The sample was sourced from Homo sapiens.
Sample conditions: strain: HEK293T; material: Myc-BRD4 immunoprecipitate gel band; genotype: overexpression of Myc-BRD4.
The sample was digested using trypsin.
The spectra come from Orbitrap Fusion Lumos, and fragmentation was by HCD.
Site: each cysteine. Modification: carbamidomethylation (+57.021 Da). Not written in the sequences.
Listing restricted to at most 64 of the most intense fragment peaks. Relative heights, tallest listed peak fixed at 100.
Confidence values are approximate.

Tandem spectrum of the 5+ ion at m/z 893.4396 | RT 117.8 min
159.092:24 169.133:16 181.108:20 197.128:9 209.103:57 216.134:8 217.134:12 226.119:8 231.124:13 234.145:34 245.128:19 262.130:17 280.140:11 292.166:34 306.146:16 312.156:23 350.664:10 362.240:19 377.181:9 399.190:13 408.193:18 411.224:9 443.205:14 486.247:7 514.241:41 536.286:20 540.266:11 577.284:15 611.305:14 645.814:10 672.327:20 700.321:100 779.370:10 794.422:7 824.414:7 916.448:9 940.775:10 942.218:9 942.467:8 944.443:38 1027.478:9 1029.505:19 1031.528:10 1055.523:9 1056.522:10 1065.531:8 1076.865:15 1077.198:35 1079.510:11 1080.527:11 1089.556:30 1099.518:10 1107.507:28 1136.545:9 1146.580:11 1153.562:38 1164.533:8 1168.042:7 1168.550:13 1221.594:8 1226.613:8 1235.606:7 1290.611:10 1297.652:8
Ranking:
1. HAAYAWPFYKPVDVEALGLHDYCDIIKHPMDM[Oxidation]STIKSK 60%
2. HAAYAWPFYKPVDVEALGLHDYCDIIKHPM[Oxidation]DMSTIKSK 25%
Source protein: Bromodomain-containing protein 4 (BRD4, O60885)
Neutral mass: 4462.162 Da
Peak annotations, assuming the first:
m/z 159.092: imm(W)
m/z 169.133: internal PV-CO
m/z 181.108: a2
m/z 197.128: internal PV
m/z 209.103: b2
m/z 216.134: y2-H2O
m/z 217.134: internal PF-CO
m/z 234.145: y2
m/z 245.128: internal PF
m/z 262.130: b3-H2O
m/z 280.140: b3
m/z 292.166: internal YK
m/z 306.146: internal AAY
m/z 312.156: internal PVD
m/z 350.664: b6^2
m/z 362.240: y3
m/z 377.181: internal AAYA
m/z 399.190: b7^2
m/z 408.193: internal PFY
m/z 411.224: internal PVDV
m/z 443.205: b4
m/z 486.247: a5
m/z 514.241: b5
m/z 536.286: internal PFYK
m/z 540.266: internal PVDVE
m/z 577.284: y10^2
m/z 611.305: internal PVDVEA
m/z 645.814: y11^2
m/z 672.327: a6
m/z 700.321: b6
m/z 779.370: b7-H2O
m/z 916.448: a8
m/z 944.443: b8
m/z 1076.865: y28^3
m/z 1077.198: y28^3 iso1
m/z 1079.510: a9
m/z 1089.556: y10-CH4SO
m/z 1099.518: y18^2
m/z 1107.507: b9
m/z 1153.562: y10
m/z 1168.042: y19^2
m/z 1168.550: y19^2 iso1
m/z 1226.613: y11-CH4SO
m/z 1235.606: b10
m/z 1290.611: y11